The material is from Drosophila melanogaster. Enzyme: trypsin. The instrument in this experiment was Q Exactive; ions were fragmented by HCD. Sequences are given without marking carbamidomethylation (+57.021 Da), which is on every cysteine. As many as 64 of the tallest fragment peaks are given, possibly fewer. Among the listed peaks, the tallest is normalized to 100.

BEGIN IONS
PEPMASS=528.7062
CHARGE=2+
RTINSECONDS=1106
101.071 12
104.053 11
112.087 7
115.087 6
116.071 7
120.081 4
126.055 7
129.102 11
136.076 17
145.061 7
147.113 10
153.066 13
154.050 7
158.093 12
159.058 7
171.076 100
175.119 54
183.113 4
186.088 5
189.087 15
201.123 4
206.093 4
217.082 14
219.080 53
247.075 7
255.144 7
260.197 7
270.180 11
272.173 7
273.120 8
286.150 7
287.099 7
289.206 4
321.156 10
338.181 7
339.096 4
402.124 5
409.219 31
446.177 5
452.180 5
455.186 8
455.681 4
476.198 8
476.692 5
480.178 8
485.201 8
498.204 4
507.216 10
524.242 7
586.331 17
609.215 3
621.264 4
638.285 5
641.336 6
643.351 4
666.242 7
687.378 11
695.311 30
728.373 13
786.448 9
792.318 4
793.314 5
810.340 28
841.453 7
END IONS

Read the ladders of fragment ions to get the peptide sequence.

With m/z 528.7062 and charge 2+, the precursor has a neutral mass of 1055.398 Da.

Reading from the C-terminal end, the y series starts at water plus a proton (19.018):
y1 175.119: +156.101 = R
y2 338.181: +163.062 = Y
y3 409.219: +71.038 = A
y4 524.242: +115.023 = D
y5 638.285: +114.043 = N
y6 695.311: +57.026 = G
y7 810.340: +115.029 = D
The whole peptide (MH+) lies 246.07 above the last y ion, matching a gap that may be D + M (this step gives no order)

That gives {246.07}DGNDAYR; these steps do not settle the rest.

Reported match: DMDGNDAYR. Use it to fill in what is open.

DM weighs 246.067, for the gap of 246.07.
Total: 1055.398 Da calculated, 1055.398 Da from the precursor.

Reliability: very high
Assignments: 175.119 (y1+); 219.080 (a2+); 409.219 (y3+); 695.311 (y6+); 810.340 (y7+); 136.076 (imm(Y)); 158.093 (y1-NH3+); 104.053 (imm(M)); 321.156 (y2-NH3+); 507.216 (y4-NH3+); 112.087 (imm(R-NH3)); 287.099 (internal DGN); 247.075 (b2+); 524.242 (y4+); 338.181 (y2+); 793.314 (y7-NH3+); 638.285 (y5+); 402.124 (internal DGND); 621.264 (y5-NH3+); 792.318 (y7-H2O+)